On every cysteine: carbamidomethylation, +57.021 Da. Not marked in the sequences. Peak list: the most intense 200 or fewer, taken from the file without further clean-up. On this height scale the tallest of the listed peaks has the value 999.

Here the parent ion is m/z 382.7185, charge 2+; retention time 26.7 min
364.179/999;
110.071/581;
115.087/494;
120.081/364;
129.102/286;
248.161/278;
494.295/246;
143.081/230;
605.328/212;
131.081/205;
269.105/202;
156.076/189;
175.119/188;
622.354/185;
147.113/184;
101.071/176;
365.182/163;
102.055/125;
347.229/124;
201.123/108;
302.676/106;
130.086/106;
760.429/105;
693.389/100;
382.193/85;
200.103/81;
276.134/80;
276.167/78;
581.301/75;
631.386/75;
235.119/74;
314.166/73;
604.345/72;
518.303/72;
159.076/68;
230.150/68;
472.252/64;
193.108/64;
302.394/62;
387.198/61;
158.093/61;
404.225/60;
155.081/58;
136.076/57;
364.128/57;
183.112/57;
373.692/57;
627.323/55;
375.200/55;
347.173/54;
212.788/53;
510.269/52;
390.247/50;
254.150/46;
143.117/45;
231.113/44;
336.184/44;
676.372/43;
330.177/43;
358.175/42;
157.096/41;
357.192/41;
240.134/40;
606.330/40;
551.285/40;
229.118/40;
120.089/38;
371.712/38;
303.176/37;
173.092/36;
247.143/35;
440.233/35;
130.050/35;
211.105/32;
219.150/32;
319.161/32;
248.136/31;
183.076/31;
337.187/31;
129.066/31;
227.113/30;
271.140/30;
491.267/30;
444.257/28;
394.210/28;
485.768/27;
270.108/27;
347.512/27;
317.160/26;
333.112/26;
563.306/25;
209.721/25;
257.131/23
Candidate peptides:
  AAQFVTK [very strong]
Modified residues: none
Molecular formula: C35H57N9O10
Intensity explained: 38%
Cleavages seen: 6 of 6
Order not fixed by the main ion series: none
Identified fragments: immonium Q 101.07; a(2) 115.09; immonium F 120.08; y(1)-18 129.10; y(1)-17 130.09; b(2) 143.08; y(1) 147.11; y(2)-18 230.15; y(2) 248.16; b(3) 271.14; y(5)-18(2+) 302.68; y(5)-18(2+) iso1 303.18; AQF internal 347.17; y(3) 347.23; QFV internal 375.20; y(4) 494.30; y(5)-18 604.35; y(5)-17 605.33; y(5)-17 iso1 606.33; y(5) 622.35; y(6)-17 676.37; y(6) 693.39

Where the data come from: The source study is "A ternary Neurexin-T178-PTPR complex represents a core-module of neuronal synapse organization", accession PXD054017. Species listed for the study: Mus musculus and Rattus norvegicus. Experimental condition: material: brain membrane fraction; treatment: none (input membranes); method: Q Exactive HF-X, HCD top25. Digestion protease: trypsin. The fragmentation method was HCD.